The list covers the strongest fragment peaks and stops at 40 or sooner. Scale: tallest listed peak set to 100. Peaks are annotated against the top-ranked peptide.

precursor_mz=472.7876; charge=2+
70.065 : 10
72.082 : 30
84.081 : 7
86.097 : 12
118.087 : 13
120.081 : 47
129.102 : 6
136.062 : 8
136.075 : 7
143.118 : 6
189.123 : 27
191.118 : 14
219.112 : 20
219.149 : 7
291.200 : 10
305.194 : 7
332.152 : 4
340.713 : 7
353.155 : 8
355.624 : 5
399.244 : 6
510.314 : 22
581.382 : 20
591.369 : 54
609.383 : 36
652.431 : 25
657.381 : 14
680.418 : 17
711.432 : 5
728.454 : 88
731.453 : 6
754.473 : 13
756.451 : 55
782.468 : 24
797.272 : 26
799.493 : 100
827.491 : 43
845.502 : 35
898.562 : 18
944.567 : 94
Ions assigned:
ion	m/z
imm(P)	70.07
imm(V)	72.08
imm(K-17)	84.08
y1	118.09
imm(F)	120.08
y2	189.12
b6^2	305.19
b5	510.31
b6-18	591.37
b6	609.38
a7	728.45
b7	756.45
a8	799.49
b8	827.49
prec	944.57
Putative peptide: GPRAKVFAV
ID confidence: 0.99
Mods: none; Formula: C44H73N13O10; Calculated mass: 943.5603 Da; Mass error: +0.3 ppm; Intensity explained: 66%; Bond coverage: 4 of 8; Source protein: Probable glutathione peroxidase 8 (GPX8, Q8TED1)

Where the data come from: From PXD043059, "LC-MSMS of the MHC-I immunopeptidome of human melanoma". Sampled organism(s): Homo sapiens. Sample conditions: extract: MHC class I immunoprecipitated peptides. Digestion protocol: none (no protease). Instrument | orbitrap.